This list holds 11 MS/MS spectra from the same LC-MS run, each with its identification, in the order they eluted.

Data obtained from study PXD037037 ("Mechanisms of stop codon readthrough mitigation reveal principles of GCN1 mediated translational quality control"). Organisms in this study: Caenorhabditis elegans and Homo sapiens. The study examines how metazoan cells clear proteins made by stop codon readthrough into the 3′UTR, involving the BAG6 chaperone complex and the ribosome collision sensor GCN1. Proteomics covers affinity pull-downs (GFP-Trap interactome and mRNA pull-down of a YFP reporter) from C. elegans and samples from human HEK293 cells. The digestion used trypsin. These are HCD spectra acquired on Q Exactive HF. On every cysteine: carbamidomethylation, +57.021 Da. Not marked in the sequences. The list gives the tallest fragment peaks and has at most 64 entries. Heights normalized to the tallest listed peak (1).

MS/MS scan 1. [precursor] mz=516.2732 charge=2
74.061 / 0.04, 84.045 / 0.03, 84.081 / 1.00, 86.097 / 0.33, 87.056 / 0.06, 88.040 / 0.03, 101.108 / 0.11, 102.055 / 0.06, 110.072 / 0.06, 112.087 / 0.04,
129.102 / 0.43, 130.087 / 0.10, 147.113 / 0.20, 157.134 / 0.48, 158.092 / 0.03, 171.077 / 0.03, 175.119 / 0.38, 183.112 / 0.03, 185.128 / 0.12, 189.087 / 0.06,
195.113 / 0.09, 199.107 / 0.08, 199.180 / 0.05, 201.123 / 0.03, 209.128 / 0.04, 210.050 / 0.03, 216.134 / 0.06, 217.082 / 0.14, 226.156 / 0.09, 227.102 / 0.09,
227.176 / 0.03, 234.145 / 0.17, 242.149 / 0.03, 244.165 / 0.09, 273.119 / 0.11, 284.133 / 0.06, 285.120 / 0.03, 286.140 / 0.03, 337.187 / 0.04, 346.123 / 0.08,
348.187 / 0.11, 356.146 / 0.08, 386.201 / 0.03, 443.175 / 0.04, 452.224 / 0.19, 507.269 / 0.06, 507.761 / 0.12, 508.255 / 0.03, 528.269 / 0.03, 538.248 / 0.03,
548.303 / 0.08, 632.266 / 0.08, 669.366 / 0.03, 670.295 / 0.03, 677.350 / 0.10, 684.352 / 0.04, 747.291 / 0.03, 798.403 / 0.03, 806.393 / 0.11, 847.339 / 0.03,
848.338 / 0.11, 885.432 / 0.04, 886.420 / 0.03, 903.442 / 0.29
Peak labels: 147.113 -> y1, 234.145 -> y2, 348.187 -> y3, 548.303 -> y5, 677.350 -> y6, 806.393 -> y7, 903.442 -> y8, 452.224 -> y8++, 226.156 -> b2, 286.140 -> b5++, 684.352 -> b6, 798.403 -> b7, 885.432 -> b8, 129.102 -> y1-H2O, 130.087 -> y1-NH3, 216.134 -> y2-H2O, 886.420 -> y8-NH3, 209.128 -> b2-NH3, 337.187 -> b3-H2O, 101.108 -> a1, 507.269 -> precursor-H2O++, 507.761 -> precursor-NH3++, 346.123 -> EES internal, 356.146 -> PEE internal, 443.175 -> PEES internal, 84.045 -> Imm-E-H2O, 84.081 -> Imm-K-NH3, 86.097 -> Imm-L/I, 87.056 -> Imm-N, 102.055 -> Imm-E
Candidate: KPEESLNSK (99%)
Molecular formula: C43H74N12O17

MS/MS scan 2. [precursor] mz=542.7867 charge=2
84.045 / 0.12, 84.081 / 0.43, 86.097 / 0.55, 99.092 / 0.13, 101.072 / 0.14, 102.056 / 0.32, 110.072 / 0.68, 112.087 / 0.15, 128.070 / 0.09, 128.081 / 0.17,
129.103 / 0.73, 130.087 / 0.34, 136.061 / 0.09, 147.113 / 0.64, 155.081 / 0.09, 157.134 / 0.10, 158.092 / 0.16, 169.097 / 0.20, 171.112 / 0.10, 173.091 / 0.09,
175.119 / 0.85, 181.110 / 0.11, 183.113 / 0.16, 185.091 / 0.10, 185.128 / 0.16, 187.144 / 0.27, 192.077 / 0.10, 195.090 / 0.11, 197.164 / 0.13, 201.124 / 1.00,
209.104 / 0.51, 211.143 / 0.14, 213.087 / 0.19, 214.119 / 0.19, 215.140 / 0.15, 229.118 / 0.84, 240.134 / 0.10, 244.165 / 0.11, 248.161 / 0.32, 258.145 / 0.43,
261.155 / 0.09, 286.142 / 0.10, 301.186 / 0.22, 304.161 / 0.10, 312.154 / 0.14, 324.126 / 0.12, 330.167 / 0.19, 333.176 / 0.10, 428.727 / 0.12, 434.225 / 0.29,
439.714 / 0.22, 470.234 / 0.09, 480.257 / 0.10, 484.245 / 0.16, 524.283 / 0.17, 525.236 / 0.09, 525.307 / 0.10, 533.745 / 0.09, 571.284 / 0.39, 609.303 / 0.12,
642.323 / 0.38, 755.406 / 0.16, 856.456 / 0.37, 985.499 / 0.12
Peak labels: 147.113 -> y1, 248.161 -> y2, 434.225 -> y4, 571.284 -> y5, 286.142 -> y5++, 642.323 -> y6, 755.406 -> y7, 856.456 -> y8, 428.727 -> y8++, 985.499 -> y9, 229.118 -> b2, 330.167 -> b3, 129.103 -> y1-H2O, 130.087 -> y1-NH3, 484.245 -> y9-H2O++, 312.154 -> b3-H2O, 201.124 -> a2, 157.134 -> LA-CO internal, 181.110 -> AH-CO internal, 185.128 -> LA internal, 187.144 -> TL-CO internal, 209.104 -> AH internal, 215.140 -> TL internal, 84.045 -> Imm-E-H2O, 84.081 -> Imm-K-NH3, 86.097 -> Imm-L/I, 102.056 -> Imm-E, 110.072 -> Imm-H
Candidate: VETLAHGETK (99%)
Molecular formula: C46H77N13O17

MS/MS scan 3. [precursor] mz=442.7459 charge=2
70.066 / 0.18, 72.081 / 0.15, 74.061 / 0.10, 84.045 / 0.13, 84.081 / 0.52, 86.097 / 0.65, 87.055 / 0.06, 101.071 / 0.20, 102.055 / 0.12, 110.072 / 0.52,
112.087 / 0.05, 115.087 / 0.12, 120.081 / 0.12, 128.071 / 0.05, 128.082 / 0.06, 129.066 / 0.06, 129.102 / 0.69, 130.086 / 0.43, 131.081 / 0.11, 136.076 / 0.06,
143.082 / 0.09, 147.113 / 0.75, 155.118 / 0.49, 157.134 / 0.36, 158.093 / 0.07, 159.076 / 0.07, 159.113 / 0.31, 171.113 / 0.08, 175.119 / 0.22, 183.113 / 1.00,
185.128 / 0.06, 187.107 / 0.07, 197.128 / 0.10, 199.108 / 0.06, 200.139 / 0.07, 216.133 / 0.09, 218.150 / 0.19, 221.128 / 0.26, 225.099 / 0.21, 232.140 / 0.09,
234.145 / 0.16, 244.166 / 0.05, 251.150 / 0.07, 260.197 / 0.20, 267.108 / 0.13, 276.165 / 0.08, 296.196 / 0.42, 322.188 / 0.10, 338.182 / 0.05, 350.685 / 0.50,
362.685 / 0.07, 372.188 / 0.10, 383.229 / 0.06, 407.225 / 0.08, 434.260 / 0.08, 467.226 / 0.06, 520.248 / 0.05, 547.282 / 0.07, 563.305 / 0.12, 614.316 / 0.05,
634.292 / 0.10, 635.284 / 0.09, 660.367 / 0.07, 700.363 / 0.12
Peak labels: 147.113 -> y1, 234.145 -> y2, 434.260 -> y4, 563.305 -> y5, 700.363 -> y6, 350.685 -> y6++, 407.225 -> y7++, 185.128 -> b2, 322.188 -> b3, 129.102 -> y1-H2O, 130.086 -> y1-NH3, 216.133 -> y2-H2O, 520.248 -> b5-H2O, 157.134 -> a2, 467.226 -> LHES internal, 84.045 -> Imm-E-H2O, 84.081 -> Imm-K-NH3, 86.097 -> Imm-L/I, 102.055 -> Imm-E, 110.072 -> Imm-H
Candidate: ALHESLSK (99%)
Molecular formula: C38H65N11O13

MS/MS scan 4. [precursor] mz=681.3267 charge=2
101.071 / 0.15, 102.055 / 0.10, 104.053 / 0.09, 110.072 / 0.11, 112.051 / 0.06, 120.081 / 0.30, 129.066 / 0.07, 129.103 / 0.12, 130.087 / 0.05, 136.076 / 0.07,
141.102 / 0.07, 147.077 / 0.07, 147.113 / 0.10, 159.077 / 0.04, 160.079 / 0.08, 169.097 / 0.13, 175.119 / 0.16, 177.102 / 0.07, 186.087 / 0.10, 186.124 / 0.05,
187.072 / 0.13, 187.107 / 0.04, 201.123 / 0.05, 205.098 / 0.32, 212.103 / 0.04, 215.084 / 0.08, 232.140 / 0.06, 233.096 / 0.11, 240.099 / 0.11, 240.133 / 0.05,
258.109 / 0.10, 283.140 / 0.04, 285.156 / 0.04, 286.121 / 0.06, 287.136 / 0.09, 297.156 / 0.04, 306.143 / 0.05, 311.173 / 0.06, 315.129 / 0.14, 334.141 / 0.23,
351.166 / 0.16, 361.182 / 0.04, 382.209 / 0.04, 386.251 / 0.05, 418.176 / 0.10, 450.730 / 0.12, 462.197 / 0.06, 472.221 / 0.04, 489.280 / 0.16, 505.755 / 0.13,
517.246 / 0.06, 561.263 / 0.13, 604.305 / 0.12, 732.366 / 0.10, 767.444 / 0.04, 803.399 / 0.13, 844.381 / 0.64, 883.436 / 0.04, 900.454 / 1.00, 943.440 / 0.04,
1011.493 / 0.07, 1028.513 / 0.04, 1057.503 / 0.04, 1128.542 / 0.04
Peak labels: 175.119 -> y1, 489.280 -> y4, 604.305 -> y5, 732.366 -> y6, 803.399 -> y7, 900.454 -> y8, 450.730 -> y8++, 1028.513 -> y9, 205.098 -> b2, 334.141 -> b3, 462.197 -> b4, 883.436 -> y8-NH3, 1011.493 -> y9-NH3, 505.755 -> y9-H2O++, 177.102 -> a2, 306.143 -> a3, 141.102 -> PA-CO internal, 159.077 -> GE-CO internal, 169.097 -> PA internal, 187.072 -> GE internal, 240.099 -> EQ-H2O internal, 258.109 -> EQ internal, 297.156 -> QPA internal, 315.129 -> GEQ internal, 101.071 -> Imm-Q, 102.055 -> Imm-E, 120.081 -> Imm-F
Candidate: FGEQPAQDSNLR (99%)
Molecular formula: C57H88N18O21
Probably mixed in: MTANVPADAEEGR (2+), giving 232.140 -> y2, 233.096 -> b2, 361.182 -> y3, 418.176 -> b4, 517.246 -> b5, 561.263 -> y5, 844.381 -> y8

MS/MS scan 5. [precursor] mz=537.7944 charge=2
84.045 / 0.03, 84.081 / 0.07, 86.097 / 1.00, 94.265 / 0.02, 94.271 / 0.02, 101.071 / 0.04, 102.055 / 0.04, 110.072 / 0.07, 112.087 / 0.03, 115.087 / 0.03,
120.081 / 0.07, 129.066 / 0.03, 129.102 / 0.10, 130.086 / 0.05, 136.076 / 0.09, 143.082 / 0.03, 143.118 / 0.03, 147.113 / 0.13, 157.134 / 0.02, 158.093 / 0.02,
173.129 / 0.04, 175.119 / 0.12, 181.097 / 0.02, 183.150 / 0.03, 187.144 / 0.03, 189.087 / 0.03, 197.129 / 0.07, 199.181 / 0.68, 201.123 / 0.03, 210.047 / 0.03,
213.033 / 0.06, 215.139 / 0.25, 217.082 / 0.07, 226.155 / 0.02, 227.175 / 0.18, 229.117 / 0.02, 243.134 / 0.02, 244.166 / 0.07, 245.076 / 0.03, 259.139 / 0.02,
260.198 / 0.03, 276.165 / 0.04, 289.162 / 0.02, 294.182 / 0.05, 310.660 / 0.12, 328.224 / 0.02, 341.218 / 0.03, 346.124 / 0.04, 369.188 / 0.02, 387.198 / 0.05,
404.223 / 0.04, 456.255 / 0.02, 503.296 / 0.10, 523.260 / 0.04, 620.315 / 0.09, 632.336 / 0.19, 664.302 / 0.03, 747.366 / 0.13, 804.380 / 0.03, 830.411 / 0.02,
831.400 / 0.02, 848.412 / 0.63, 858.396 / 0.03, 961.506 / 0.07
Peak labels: 175.119 -> y1, 276.165 -> y2, 404.223 -> y3, 503.296 -> y4, 632.336 -> y5, 747.366 -> y6, 848.412 -> y7, 961.506 -> y8, 227.175 -> b2, 328.224 -> b3, 158.093 -> y1-NH3, 259.139 -> y2-NH3, 387.198 -> y3-NH3, 830.411 -> y7-H2O, 199.181 -> a2, 187.144 -> IT-CO internal, 189.087 -> TD-CO internal, 197.129 -> IT-H2O internal, 201.123 -> EV-CO internal, 215.139 -> IT internal, 217.082 -> TD internal, 229.117 -> EV internal, 245.076 -> DE internal, 346.124 -> TDE internal, 84.045 -> Imm-E-H2O, 86.097 -> Imm-L/I, 101.071 -> Imm-Q, 102.055 -> Imm-E, 112.087 -> Imm-R-NH3
Candidate: IITDEVQTR (99%)
Molecular formula: C45H79N13O17

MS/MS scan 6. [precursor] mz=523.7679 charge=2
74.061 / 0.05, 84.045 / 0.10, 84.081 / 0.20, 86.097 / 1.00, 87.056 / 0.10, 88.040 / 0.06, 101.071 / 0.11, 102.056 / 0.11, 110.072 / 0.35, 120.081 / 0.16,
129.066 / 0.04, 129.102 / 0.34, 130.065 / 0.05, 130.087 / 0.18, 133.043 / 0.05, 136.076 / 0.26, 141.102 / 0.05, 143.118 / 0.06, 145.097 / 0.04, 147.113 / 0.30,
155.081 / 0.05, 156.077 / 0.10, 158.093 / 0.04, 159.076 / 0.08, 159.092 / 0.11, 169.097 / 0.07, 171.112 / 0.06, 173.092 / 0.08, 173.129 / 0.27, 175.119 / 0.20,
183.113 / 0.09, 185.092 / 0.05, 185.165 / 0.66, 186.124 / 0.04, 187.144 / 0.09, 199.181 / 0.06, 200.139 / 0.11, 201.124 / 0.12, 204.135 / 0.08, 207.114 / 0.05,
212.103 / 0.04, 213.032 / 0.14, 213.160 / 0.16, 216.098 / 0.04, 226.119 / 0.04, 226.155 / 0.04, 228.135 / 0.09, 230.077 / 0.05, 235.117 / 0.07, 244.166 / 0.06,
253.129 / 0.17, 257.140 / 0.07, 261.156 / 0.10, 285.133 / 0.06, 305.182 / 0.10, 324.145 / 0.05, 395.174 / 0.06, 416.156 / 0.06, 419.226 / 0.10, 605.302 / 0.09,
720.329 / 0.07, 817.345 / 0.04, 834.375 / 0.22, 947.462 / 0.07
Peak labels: 147.113 -> y1, 204.135 -> y2, 305.182 -> y3, 419.226 -> y4, 605.302 -> y5, 720.329 -> y6, 834.375 -> y7, 947.462 -> y8, 213.160 -> b2, 129.102 -> y1-H2O, 130.087 -> y1-NH3, 186.124 -> y2-H2O, 817.345 -> y7-NH3, 185.165 -> a2, 416.156 -> NDW internal, 74.061 -> Imm-T, 84.081 -> Imm-K-NH3, 86.097 -> Imm-L/I, 87.056 -> Imm-N, 88.040 -> Imm-D, 159.092 -> Imm-W
Candidate: VLNDWNTGK (99%)
Molecular formula: C46H71N13O15

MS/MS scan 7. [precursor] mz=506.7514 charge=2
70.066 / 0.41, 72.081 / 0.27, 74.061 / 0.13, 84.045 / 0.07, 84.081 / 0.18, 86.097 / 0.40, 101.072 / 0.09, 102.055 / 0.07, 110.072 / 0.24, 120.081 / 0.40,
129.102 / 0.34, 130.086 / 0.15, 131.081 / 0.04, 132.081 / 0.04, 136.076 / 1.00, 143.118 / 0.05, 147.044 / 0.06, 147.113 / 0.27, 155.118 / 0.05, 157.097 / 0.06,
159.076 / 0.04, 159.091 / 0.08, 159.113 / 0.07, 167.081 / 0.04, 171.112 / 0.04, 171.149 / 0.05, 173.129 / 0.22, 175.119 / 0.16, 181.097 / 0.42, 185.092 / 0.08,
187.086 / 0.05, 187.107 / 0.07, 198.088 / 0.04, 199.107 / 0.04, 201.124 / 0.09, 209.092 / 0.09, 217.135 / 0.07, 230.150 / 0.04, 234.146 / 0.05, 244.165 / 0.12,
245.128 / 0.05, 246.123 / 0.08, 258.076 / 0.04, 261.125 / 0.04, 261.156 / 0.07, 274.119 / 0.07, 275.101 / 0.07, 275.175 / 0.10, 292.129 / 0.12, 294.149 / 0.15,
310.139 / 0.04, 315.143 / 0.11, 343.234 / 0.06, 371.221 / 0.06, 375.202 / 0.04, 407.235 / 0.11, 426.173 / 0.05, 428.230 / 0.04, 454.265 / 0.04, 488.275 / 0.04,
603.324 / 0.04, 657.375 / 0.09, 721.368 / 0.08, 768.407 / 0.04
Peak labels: 147.113 -> y1, 294.149 -> y2, 407.235 -> y3, 721.368 -> y5, 292.129 -> b2, 129.102 -> y1-H2O, 130.086 -> y1-NH3, 230.150 -> y2-CH4SO, 343.234 -> y3-CH4SO, 657.375 -> y5-CH4SO, 274.119 -> b2-H2O, 275.101 -> b2-NH3, 428.230 -> WQI internal, 84.045 -> Imm-Q-NH3, 84.081 -> Imm-K-NH3, 86.097 -> Imm-L/I, 101.072 -> Imm-Q, 136.076 -> Imm-Y, 159.091 -> Imm-W
Candidate: YQWQIM(ox)K (95%)
Molecular formula: C47H69N11O12S

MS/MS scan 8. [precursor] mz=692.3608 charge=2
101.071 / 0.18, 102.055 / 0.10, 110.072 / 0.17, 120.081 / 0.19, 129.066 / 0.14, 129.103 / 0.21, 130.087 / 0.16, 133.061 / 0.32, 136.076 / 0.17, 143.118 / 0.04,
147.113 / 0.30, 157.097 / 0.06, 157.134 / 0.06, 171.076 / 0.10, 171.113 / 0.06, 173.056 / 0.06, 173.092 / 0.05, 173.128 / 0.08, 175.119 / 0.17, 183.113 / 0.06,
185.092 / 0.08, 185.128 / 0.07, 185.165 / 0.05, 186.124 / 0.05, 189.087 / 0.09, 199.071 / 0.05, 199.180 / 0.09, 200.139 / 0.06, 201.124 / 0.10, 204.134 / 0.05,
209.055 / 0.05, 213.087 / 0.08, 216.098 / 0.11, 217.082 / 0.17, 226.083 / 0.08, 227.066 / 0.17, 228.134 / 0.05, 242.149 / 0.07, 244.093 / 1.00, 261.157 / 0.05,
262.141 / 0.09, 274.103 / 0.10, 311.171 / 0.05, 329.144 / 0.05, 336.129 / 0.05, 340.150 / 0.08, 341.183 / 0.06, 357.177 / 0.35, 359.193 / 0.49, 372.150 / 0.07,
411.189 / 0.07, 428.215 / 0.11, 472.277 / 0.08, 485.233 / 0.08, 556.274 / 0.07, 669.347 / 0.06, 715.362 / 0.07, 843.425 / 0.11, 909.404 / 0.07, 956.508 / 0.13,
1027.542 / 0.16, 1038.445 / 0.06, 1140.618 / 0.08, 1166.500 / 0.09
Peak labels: 147.113 -> y1, 262.141 -> y2, 359.193 -> y3, 472.277 -> y4, 715.362 -> y6, 843.425 -> y7, 956.508 -> y8, 1027.542 -> y9, 1140.618 -> y10, 244.093 -> b2, 357.177 -> b3, 428.215 -> b4, 129.103 -> y1-H2O, 130.087 -> y1-NH3, 341.183 -> y3-H2O, 226.083 -> b2-H2O, 227.066 -> b2-NH3, 340.150 -> b3-NH3, 411.189 -> b4-NH3, 216.098 -> a2, 157.134 -> LA-CO internal, 185.092 -> PD-CO internal, 185.128 -> LA internal, 213.087 -> PD internal, 242.149 -> QL internal, 372.150 -> QDQ internal, 485.233 -> LQDQ internal, 101.071 -> Imm-Q
Candidate: DQLALQDQLPDK (99%)
Molecular formula: C59H98N16O22

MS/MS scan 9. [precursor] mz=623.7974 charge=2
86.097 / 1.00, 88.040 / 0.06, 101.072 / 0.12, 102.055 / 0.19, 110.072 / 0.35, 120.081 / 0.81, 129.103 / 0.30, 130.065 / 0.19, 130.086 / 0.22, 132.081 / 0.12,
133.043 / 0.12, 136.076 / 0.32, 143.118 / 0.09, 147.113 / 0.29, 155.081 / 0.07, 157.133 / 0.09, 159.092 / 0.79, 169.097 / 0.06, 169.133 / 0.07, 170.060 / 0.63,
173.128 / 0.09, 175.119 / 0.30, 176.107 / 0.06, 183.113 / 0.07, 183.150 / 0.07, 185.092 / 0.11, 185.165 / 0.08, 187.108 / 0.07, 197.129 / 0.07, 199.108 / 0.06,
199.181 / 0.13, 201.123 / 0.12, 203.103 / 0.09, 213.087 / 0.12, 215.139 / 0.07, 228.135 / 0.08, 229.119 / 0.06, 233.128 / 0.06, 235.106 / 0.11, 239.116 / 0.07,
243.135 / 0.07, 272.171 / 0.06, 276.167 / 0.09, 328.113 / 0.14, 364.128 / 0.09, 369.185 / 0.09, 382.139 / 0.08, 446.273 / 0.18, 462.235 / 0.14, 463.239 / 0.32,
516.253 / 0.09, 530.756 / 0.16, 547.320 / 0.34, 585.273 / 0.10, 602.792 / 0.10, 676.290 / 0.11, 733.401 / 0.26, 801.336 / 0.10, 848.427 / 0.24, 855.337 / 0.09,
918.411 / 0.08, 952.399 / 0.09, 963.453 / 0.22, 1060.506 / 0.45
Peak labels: 175.119 -> y1, 276.167 -> y2, 446.273 -> y4, 547.320 -> y5, 733.401 -> y6, 848.427 -> y7, 963.453 -> y8, 1060.506 -> y9, 530.756 -> y9++, 328.113 -> PDD internal, 88.040 -> Imm-D, 159.092 -> Imm-W
Candidate: WPDDWTAVTR (99%)
Molecular formula: C57H79N15O17

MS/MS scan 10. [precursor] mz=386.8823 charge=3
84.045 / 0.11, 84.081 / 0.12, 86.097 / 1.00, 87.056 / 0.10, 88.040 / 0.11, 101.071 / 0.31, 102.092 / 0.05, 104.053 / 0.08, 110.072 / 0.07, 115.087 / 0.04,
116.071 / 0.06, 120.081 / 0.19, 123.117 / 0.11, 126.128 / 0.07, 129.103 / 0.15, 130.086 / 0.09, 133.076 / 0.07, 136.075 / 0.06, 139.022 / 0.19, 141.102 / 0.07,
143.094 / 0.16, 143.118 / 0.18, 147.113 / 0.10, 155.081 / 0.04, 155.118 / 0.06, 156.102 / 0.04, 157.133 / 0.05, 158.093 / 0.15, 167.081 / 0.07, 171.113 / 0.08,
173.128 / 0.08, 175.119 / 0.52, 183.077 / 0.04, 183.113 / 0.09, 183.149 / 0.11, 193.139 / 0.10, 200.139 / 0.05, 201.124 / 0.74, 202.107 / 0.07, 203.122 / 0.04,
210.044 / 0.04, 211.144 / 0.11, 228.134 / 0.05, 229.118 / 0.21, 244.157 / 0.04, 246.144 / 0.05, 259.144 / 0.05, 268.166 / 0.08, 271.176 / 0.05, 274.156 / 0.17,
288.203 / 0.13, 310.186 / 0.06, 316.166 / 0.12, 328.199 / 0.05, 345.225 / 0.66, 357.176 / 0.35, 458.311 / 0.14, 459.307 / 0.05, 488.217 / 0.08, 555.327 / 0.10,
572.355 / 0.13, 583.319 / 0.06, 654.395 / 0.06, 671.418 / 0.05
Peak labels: 175.119 -> y1, 288.203 -> y2, 345.225 -> y3, 458.311 -> y4, 572.355 -> y5, 671.418 -> y6, 229.118 -> b2, 357.176 -> b3, 488.217 -> b4, 158.093 -> y1-NH3, 271.176 -> y2-NH3, 328.199 -> y3-NH3, 555.327 -> y5-NH3, 654.395 -> y6-NH3, 88.040 -> a1, 201.124 -> a2, 143.118 -> IG-CO internal, 171.113 -> IG internal, 200.139 -> NI-CO internal, 228.134 -> NI internal, 84.045 -> Imm-Q-NH3, 86.097 -> Imm-L/I, 87.056 -> Imm-N, 101.071 -> Imm-Q, 104.053 -> Imm-M
Candidate: DLQMVNIGLR (99%)
Molecular formula: C49H87N15O15S

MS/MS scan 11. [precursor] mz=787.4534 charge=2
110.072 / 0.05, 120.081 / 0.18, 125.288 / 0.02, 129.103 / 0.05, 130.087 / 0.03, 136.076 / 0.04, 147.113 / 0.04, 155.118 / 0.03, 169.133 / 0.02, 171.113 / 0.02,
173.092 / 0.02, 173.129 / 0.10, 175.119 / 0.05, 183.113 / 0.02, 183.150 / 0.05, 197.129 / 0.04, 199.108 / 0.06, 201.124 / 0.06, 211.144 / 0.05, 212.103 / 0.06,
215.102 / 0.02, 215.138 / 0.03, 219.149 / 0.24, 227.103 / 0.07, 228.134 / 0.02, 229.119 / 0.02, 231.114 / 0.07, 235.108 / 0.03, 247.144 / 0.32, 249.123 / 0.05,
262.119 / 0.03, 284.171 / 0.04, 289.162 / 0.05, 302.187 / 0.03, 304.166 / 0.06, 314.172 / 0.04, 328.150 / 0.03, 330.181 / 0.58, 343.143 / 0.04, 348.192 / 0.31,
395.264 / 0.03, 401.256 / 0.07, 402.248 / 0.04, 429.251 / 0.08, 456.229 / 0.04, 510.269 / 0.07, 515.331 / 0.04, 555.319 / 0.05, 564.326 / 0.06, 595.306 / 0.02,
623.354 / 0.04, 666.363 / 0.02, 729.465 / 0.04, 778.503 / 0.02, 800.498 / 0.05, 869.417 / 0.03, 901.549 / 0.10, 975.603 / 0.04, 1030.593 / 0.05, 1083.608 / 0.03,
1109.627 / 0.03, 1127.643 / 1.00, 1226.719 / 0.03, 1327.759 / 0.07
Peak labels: 175.119 -> y1, 289.162 -> y3, 402.248 -> y4, 515.331 -> y5, 729.465 -> y7, 800.498 -> y8, 901.549 -> y9, 1030.593 -> y10, 1127.643 -> y11, 564.326 -> y11++, 1226.719 -> y12, 1327.759 -> y13, 247.144 -> b2, 348.192 -> b3, 1109.627 -> y11-H2O, 555.319 -> y11-H2O++, 330.181 -> b3-H2O, 429.251 -> b4-H2O, 219.149 -> a2, 169.133 -> VP-CO internal, 171.113 -> LG internal, 173.092 -> TA internal, 173.129 -> TV-CO internal, 183.113 -> TV-H2O internal, 197.129 -> VP internal, 199.108 -> PE-CO internal, 201.124 -> TV internal, 215.138 -> TI internal, 227.103 -> PE internal, 228.134 -> LGG internal, 231.114 -> FT-H2O internal, 249.123 -> FT internal, 328.150 -> PET internal, 120.081 -> Imm-F
Candidate: VFTVPETATILLGGR (99%)
Molecular formula: C72H120N18O21